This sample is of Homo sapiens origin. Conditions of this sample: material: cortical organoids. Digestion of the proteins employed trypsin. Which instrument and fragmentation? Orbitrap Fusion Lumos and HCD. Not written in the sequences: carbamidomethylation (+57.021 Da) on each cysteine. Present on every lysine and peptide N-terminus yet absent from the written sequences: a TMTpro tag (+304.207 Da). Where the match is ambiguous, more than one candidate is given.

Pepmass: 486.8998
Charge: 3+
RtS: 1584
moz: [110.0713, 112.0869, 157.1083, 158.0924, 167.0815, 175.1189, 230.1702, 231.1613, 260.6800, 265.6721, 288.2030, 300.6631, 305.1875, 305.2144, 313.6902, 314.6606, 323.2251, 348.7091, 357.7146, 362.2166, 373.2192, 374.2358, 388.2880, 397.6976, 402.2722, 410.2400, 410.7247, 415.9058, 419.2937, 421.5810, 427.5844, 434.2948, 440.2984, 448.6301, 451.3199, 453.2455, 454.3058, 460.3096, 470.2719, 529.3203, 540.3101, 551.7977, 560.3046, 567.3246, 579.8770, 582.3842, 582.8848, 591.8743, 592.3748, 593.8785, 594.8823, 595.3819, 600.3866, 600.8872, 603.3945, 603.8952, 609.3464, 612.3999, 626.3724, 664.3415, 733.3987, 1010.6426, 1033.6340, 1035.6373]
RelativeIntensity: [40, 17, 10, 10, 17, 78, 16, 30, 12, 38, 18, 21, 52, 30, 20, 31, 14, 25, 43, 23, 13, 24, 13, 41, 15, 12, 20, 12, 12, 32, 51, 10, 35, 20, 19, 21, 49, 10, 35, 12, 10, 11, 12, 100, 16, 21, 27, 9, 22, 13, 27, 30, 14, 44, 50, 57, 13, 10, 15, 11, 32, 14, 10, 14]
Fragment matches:
175.1189	y1
373.2192	y3
470.2719	y4
567.3246	y5
231.1613	b1++
314.6606	b2++
157.1083	y1-H2O
158.0924	y1-NH3
453.2455	y4-NH3
733.3987	y7-H3PO4
265.6721	b2-H3PO4++
397.6976	b4-H3PO4++
112.0869	imm(R-NH3)
305.2144	whole tag
Putative peptide: RS(ph)PS(ph)PPPTR - confident
PTMs: phosphorylation on S2 and phosphorylation on S4
Formula: C50[13C]7H98N16[15N]2O22P2
Precursor error: +1.5 ppm
Bonds covered: 6 of 8
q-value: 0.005
Species: Homo sapiens
Stretches of unproven order: P3-S4, P7-T8